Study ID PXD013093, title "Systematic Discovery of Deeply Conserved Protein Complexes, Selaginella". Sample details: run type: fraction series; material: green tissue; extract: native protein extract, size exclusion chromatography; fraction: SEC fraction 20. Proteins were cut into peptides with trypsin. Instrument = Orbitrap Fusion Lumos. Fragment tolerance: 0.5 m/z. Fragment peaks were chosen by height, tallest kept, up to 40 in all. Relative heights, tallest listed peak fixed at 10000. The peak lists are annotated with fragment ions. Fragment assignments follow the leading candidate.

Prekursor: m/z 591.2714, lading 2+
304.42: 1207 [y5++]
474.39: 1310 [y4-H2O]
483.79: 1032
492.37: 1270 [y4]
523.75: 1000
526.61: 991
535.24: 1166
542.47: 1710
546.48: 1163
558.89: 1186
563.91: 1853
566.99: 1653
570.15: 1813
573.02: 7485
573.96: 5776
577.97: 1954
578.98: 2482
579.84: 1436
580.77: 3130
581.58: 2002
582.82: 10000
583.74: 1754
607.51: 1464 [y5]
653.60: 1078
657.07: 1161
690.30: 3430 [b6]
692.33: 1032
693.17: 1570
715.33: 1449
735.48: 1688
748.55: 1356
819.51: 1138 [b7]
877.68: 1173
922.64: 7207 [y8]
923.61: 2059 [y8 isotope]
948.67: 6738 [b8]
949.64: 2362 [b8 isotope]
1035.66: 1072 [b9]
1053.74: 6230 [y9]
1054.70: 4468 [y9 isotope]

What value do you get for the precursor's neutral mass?
1180.528 Da = 2 × (m/z − 1.00728).

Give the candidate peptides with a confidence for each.
KMSEVDEESK
Confidence: 98%

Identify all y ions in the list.
y4, y5, y8 and y9.

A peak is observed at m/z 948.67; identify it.
The signal at m/z 948.67 is annotated b8: the first 8 residues (KMSEVDEE), charge 1+.

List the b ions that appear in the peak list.
b6, b7, b8 and b9.